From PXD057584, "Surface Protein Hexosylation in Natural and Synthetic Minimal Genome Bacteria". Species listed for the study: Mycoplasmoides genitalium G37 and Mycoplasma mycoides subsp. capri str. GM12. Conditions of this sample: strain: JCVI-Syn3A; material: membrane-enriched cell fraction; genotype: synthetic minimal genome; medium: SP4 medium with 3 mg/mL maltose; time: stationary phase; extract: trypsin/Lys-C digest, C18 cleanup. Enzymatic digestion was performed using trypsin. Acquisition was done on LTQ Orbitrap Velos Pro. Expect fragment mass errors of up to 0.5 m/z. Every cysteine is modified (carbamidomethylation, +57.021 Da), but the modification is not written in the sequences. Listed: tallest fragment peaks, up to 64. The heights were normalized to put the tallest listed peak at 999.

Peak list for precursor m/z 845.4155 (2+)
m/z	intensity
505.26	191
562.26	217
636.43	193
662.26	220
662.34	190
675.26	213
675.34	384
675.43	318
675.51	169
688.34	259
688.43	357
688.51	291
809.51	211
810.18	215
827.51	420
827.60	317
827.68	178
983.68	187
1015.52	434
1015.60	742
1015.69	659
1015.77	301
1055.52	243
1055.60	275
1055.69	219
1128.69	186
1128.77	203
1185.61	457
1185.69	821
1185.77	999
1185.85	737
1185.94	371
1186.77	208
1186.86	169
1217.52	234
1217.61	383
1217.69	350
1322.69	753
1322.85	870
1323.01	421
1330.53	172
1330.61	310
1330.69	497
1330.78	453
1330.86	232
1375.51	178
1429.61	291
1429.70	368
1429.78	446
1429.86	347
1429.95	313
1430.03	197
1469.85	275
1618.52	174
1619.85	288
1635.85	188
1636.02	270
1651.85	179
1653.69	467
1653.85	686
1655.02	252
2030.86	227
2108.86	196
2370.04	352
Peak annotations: b_4 = 505.26; b_5 = 562.26; y_5 = 636.43; y_11^2 = 662.26; b_6 = 675.34; y_8 = 1015.60; y_9 = 1128.77; y_10 = 1185.77; b_10 = 1217.61; y_11 = 1322.85; b_11 = 1330.69; b_12 = 1429.78; y_12 = 1469.85
Putative peptide: YGFHGISYEYIVNK
Reliability: very likely, 90%
Alternative assignments: n/a
Modifications: none
Matched intensity: 26%
Cleavages seen: 9 of 13
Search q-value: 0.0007
Protein: Acetate kinase (ackA, Q6MTX5)